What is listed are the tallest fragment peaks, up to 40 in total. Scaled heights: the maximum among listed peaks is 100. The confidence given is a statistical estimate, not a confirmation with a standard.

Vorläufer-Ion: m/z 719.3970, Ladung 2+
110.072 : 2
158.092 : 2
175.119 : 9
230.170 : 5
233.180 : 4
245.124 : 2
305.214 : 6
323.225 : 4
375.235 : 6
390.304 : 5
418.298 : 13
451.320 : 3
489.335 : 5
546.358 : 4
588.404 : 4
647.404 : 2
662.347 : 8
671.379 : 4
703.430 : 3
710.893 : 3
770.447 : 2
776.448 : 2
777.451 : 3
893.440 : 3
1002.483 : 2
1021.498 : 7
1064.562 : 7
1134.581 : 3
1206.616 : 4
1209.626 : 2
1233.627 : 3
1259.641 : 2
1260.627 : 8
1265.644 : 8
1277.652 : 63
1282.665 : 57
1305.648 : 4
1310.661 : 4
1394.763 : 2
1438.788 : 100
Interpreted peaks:
* 418.298 = b1
* 175.119 = y1
* 662.347 = y6
* 305.214 = intact tag
* 375.235 = y3
* 390.304 = a1
* 546.358 = b2
* 245.124 = y2-NH3
* 158.092 = y1-NH3
* 647.404 = b3
* 1002.483 = y9-H2O
* 776.448 = b4
Sequence: [+304.2071]-LQTETGELSR, probability 0.99
Modified residues: a TMTpro tag on the N-terminus
Theoretical neutral mass: 1436.7796 Da
Mass error: -0.1 ppm
Backbone bonds with an ion: 6 of 9
Observed mass: 1436.779 Da
Order not fixed by the main ion series: T5-E7, L8-S9

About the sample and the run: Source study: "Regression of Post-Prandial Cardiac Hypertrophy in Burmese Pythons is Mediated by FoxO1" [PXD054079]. Sample source (organism): Python bivittatus. Sample details: material: heart ventricle tissue; mixed: pooled feeding timepoints (TMT multiplex). Proteolytic enzyme: trypsin. The peptides were measured on Q Exactive HF-X. Processing: isotope clusters collapsed and converted to charge 1; other peaks left as measured.